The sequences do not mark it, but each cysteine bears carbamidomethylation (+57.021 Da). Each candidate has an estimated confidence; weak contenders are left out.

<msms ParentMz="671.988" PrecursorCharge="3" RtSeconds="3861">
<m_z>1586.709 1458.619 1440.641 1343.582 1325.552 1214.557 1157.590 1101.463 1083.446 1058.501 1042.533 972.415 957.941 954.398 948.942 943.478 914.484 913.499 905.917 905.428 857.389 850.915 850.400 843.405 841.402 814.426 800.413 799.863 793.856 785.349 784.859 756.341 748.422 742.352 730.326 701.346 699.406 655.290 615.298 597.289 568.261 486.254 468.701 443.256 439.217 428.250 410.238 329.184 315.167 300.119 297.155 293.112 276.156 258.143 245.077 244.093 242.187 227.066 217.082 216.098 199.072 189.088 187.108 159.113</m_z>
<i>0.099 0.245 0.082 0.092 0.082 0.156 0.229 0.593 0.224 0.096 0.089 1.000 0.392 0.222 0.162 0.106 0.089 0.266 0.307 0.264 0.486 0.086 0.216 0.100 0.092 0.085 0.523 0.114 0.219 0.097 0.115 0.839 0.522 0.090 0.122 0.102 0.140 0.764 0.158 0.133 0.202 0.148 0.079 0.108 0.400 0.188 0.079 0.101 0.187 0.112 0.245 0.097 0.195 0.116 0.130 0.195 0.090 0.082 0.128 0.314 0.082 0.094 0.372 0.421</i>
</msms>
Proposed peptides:
1. VSQIKDELEDTTSEYEK - near certain
Elemental formula: C85H136N20O36 | Calculated monoisotopic mass: 2012.9426 Da | Explained intensity: 79% | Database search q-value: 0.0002 | Neutral mass: 2012.942 Da | Order taken from the database: E16-K17
Fragment ions:
ion	m/z
a2	159.113
b2	187.108
internal TS	189.088
internal DT-H2O	199.072
internal SQ	216.098
internal DT	217.082
internal DE-H2O	227.066
internal IK	242.187
internal DE	245.077
y2-H2O	258.143
y2	276.156
internal EY	293.112
b3-H2O	297.155
b3	315.167
internal SQI	329.184
b4-H2O	410.238
b4	428.250
y3	439.217
internal IKDE	486.254
y4	568.261
y5	655.290
y6	756.341
y13-H2O^2	784.859
y13-NH3^2	785.349
y13^2	793.856
b7	800.413
y14-H2O^2	841.402
y14^2	850.400
y7	857.389
y15-H2O^2	905.428
y15-NH3^2	905.917
b8	913.499
y16-H2O^2	948.942
y8-H2O	954.398
y16^2	957.941
y8	972.415
b9	1042.533
y9-H2O	1083.446
y9	1101.463
y11	1343.582
y12	1458.619
y13	1586.709

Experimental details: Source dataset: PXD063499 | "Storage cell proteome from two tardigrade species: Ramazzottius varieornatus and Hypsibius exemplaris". Organisms in this study: Ramazzottius varieornatus and Hypsibius exemplaris. The proteins had been digested by trypsin. Which instrument and fragmentation? Orbitrap Exploris 480 and HCD.